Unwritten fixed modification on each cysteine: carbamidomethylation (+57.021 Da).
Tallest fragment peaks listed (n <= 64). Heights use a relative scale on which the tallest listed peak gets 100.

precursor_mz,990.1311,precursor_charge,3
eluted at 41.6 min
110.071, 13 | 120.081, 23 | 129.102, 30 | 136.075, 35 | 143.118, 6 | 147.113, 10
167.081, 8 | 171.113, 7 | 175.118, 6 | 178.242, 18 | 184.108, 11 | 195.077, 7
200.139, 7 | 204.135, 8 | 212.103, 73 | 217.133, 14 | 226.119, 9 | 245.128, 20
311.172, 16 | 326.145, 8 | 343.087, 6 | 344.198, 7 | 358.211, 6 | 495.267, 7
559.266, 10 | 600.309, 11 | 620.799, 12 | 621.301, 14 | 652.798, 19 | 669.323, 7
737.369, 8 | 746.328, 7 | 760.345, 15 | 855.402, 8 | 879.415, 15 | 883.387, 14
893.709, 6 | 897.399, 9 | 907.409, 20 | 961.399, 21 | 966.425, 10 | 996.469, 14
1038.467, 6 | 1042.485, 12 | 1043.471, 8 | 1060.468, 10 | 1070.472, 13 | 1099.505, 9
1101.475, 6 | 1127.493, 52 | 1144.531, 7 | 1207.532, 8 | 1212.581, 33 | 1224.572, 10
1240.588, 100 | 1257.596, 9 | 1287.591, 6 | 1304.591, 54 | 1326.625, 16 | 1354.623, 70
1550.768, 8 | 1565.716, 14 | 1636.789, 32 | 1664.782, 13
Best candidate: DRTGAVCFYGINPNVPFVCNQHM[Oxidation]AGK
Assignment confidence: probable, 90%
Matched intensity: 84%
Bonds covered: 15 of 25
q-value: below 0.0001
Observed mass: 2967.371 Da
Explained peaks:
110.071	Imm-H
120.081	Imm-F
129.102	y(1)-H2O
136.075	Imm-Y
143.118	internal-AV-CO
147.113	y(1)
171.113	internal-AV
184.108	internal-NP-CO
204.135	y(2)
212.103	internal-NP
217.133	internal-PF-CO
245.128	internal-PF
311.172	internal-PNV
326.145	internal-NPN
344.198	internal-VPF
358.211	y(4)-CH4SO
495.267	y(5)-CH4SO
559.266	y(5)
600.309	b(6)
620.799	b(11)^2
621.301	b(11)^2 13C
652.798	y(11)^2
737.369	y(7)-CH4SO
746.328	internal-PFVCNQ
760.345	b(7)
879.415	a(8)
897.399	y(8)-CH4SO
907.409	b(8)
961.399	y(8)
996.469	y(9)-CH4SO
1042.485	a(9)
1060.468	y(9)
1070.472	b(9)
1099.505	a(10)
1127.493	b(10)
1207.532	y(10)
1212.581	a(11)
1240.588	b(11)
1304.591	y(11)
1326.625	a(12)
1354.623	b(12)
1565.716	b(14)
1636.789	a(15)
1664.782	b(15)

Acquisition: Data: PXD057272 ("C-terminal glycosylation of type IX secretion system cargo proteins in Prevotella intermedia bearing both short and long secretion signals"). The sample comes from Prevotella intermedia ATCC 25611 = DSM 20706. Proteolytic enzyme: trypsin. Spectrometer: Orbitrap Fusion Lumos.